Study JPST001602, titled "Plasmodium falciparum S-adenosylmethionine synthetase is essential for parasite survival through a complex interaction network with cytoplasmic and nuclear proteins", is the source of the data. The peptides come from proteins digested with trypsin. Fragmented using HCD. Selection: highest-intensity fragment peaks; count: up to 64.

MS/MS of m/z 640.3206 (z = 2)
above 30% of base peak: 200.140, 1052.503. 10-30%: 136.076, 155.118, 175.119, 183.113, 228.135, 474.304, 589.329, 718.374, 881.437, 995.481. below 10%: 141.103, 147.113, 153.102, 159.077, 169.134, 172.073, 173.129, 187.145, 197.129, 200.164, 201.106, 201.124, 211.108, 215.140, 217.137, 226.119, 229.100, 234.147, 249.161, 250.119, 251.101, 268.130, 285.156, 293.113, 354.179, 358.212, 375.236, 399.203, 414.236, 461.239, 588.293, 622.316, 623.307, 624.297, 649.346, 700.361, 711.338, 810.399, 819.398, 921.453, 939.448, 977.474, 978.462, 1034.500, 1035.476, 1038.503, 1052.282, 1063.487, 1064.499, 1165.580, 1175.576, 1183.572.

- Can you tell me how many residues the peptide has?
  It has 11 residues.

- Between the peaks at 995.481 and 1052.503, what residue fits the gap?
  The step is 57.022; glycine (G) has residue mass 57.021 and matches it.

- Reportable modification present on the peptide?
  No modification to report.

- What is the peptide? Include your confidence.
  NIGNYEDVSIR
Confidence: 99%
Not ruled out: nothing close

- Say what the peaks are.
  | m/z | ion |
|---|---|
| 175.119 | y1 |
| 375.236 | y3 |
| 474.304 | y4 |
| 589.329 | y5 |
| 718.374 | y6 |
| 881.437 | y7 |
| 995.481 | y8 |
| 1052.503 | y9 |
| 1165.580 | y10 |
| 228.135 | b2 |
| 285.156 | b3 |
| 399.203 | b4 |
| 358.212 | y3-NH3 |
| 700.361 | y6-H2O |
| 977.474 | y8-H2O |
| 978.462 | y8-NH3 |
| 1034.500 | y9-H2O |
| 1035.476 | y9-NH3 |
| 211.108 | b2-NH3 |
| 268.130 | b3-NH3 |
| 200.140 | a2 |
| 172.073 | GN internal |
| 173.129 | SI-CO internal |
| 183.113 | SI-H2O internal |
| 201.124 | SI internal |
| 293.113 | YE internal |
| 136.076 | imm. Y |